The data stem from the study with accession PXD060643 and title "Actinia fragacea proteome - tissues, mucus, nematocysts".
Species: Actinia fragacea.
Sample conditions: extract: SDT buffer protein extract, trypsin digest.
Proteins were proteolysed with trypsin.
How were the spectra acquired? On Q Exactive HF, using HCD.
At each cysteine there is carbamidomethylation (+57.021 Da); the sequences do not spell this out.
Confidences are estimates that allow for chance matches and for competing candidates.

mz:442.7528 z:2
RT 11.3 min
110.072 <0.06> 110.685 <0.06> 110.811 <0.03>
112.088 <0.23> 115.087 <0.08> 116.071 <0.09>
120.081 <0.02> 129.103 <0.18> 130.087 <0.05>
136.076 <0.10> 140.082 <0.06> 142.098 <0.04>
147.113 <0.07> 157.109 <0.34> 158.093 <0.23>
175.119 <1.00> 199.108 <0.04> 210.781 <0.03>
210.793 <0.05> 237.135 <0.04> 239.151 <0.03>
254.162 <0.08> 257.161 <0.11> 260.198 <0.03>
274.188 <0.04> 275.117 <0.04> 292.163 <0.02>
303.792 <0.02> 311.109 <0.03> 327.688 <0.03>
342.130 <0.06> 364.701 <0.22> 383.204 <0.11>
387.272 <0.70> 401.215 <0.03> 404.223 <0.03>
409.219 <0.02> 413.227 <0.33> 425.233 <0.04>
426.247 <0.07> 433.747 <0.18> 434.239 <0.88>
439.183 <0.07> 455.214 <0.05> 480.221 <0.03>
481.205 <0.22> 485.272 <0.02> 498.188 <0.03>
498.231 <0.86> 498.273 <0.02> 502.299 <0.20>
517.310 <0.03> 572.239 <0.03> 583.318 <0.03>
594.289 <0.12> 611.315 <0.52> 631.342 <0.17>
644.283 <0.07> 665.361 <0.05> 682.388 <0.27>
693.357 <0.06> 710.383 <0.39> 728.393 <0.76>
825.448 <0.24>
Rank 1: RPEDIVR
Assignment confidence: 0.99
Next best: n/a
Calculated mass: 883.4876 Da
Share of listed intensity explained: 78%
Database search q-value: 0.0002
Observed mass: 883.491 Da
Residues the ladder does not order: none
Fragment ions: 175.119 is y1, 274.188 is y2, 387.272 is y3, 502.299 is y4, 631.342 is y5, 728.393 is y6, 364.701 is y6²⁺, 254.162 is b2, 383.204 is b3, 498.231 is b4, 611.315 is b5, 710.383 is b6, 157.109 is y1-H2O, 158.093 is y1-NH3, 257.161 is y2-NH3, 485.272 is y4-NH3, 237.135 is b2-NH3, 480.221 is b4-H2O, 481.205 is b4-NH3, 594.289 is b5-NH3, 693.357 is b6-NH3, 583.318 is a5, 682.388 is a6, 433.747 is p-H2O²⁺, 434.239 is p-NH3²⁺, 342.130 is int PED, 455.214 is int PEDI, 112.088 is imm(R-NH3)